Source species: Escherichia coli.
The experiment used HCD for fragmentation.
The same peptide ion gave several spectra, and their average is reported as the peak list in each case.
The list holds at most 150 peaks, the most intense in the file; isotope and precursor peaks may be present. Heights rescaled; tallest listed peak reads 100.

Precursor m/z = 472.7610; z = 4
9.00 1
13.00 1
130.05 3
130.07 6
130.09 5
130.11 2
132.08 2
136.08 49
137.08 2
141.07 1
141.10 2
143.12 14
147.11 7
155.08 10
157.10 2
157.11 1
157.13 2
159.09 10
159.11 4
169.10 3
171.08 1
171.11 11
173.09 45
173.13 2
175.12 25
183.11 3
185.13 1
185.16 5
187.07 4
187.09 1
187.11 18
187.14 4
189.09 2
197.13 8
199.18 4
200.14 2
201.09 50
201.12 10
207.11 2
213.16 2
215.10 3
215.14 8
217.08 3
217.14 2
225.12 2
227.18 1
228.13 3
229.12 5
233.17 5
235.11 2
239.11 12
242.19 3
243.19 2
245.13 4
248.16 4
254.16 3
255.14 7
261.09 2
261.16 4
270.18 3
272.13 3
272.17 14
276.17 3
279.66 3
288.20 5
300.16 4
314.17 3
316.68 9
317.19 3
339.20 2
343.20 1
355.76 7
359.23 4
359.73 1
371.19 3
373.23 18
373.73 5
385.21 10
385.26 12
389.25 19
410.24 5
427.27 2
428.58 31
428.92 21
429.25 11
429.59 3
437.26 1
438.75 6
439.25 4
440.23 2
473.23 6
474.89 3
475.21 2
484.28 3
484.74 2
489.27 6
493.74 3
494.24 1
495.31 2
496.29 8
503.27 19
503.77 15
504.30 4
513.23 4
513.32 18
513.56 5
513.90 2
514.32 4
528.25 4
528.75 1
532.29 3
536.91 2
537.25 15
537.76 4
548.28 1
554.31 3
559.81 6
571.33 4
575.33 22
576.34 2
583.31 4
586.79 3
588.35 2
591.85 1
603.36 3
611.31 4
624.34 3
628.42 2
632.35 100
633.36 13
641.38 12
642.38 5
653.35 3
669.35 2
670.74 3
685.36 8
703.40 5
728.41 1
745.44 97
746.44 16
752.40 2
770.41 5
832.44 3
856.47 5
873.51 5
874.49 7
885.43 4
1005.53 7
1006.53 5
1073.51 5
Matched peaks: {"175.12": "y1", "272.17": "y2", "385.26": "y3", "513.32": "y4", "641.38": "y6", "770.41": "y7", "254.16": "b2", "504.30": "b4", "632.35": "b5", "316.68": "b5^2", "745.44": "b6", "373.23": "b6^2", "438.75": "b7^2", "1005.53": "b8", "503.27": "b8^2", "559.81": "b9^2", "624.34": "b10^2", "752.40": "b13^2", "157.11": "y1-18", "255.14": "y2-17", "495.31": "y4-18", "496.29": "y4-17", "187.11": "b3-18^2", "728.41": "b6-17", "187.07": "int. EG", "217.14": "int. IM-28", "245.13": "int. IM", "261.09": "int. ME", "300.16": "int. LEG", "339.20": "int. QLP", "371.19": "int. LEGA", "410.24": "int. AQLP", "317.19": "b5^2 iso1", "373.73": "b6^2 iso1", "439.25": "b7^2 iso1", "503.77": "b8^2 iso1", "514.32": "y4 iso1", "633.36": "b5 iso1", "642.38": "y6 iso1", "746.44": "b6 iso1", "1006.53": "b8 iso1"}
Top candidate: PRHLQIMELEGAQLPR
ID confidence: 0.99
Modifications: none
Calculated mass: 1887.0149 Da
Backbone bonds with an ion: 12 of 15
Source protein: Lipoprotein 28 (nlpA, P04846)
Taxon: Escherichia coli